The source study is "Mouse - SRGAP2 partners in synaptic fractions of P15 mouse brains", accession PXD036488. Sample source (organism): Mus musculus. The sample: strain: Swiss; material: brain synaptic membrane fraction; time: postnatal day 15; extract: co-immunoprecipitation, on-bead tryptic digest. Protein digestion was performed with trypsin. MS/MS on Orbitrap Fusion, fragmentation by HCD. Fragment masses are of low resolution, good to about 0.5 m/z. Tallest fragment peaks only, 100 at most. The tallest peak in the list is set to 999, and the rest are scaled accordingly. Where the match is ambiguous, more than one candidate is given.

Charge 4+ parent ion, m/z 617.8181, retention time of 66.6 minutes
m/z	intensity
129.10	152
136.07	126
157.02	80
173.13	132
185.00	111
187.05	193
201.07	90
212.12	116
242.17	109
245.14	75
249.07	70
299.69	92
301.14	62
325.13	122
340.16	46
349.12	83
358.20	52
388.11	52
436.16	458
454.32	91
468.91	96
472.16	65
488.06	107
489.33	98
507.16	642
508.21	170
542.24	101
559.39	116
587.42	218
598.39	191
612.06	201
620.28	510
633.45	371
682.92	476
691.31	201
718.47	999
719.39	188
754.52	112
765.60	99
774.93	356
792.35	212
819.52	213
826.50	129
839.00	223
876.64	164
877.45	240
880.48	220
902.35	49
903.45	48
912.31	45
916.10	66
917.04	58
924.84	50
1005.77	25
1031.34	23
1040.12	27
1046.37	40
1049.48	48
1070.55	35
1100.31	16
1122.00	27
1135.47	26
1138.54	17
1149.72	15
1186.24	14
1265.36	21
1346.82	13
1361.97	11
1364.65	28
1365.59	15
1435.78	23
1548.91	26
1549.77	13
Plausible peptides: {"SGFHLEQHLSEVALQTALASSSR": "99%"}
Theoretical neutral mass: 2467.2455 Da; Precursor error: -0.9 ppm; Matched intensity: 58%; Bond coverage: 13 of 22; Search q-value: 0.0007; Protein: Protein furry homolog (Fry, E9Q8I9); Residues: 1842-1864; Taxon: Mus musculus; Neutral mass: 2467.243 Da; Residues whose order the peaks leave open: S1-L5, E6-H8, S10-E11, S21-R23
Annotated peaks: 157.02 = y1-18; 349.12 = y3; 436.16 = y4; 468.91 = b8(2+); 507.16 = y5; 508.21 = y5 iso1; 542.24 = b5; 620.28 = y6; 633.45 = b11(2+); 682.92 = b12(2+); 691.31 = y7; 718.47 = b13(2+); 774.93 = b14(2+); 792.35 = y8; 826.50 = y16-18(2+); 839.00 = b15(2+); 880.48 = b16-18(2+); 902.35 = y9-18; 916.10 = b17-18(2+); 924.84 = b17(2+); 1049.48 = b9; 1364.65 = b12; 1365.59 = b12 iso1; 1435.78 = b13; 1548.91 = b14; 1549.77 = b14 iso1